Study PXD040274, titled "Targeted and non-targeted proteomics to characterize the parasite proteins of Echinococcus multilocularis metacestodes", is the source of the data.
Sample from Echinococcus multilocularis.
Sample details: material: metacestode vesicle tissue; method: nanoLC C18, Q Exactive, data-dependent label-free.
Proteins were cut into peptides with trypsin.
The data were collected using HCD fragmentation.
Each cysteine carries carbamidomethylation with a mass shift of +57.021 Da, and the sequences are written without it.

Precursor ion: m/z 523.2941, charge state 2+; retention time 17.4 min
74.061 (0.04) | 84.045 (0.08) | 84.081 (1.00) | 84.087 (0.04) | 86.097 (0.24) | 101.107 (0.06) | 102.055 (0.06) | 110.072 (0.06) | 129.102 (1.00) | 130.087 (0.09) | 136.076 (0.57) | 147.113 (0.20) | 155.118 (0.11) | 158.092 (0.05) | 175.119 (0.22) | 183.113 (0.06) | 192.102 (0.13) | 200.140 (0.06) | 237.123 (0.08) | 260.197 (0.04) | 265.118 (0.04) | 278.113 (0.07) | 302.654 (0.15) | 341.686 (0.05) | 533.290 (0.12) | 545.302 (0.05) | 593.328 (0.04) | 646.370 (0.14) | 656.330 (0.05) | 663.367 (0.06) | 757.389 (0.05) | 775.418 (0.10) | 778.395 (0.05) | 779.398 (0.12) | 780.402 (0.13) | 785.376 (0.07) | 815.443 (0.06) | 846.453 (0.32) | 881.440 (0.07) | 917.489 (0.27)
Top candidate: KAAELMVQR
Conf.: 0.99
Modifications: none; Calculated mass: 1044.5750 Da; Precursor mass error: -1.3 ppm; Intensity explained: 47%; Backbone bonds with an ion: 6 of 8; Source protein: Myosin heavy chain non muscle (EmuJ_000479300, A0A068Y5H6); Residues: 753-761
Peak labels: 84.081 K-NH3 immonium, 846.453 y7, 917.489 y8, 86.097 L/I immonium, 175.119 y1, 646.370 y5, 192.102 b4-NH3^2+, 533.290 y4, 775.418 y6, 84.045 E-H2O immonium, 101.107 a1, 183.113 b2-NH3, 200.140 b2, 102.055 E immonium, 158.092 y1-NH3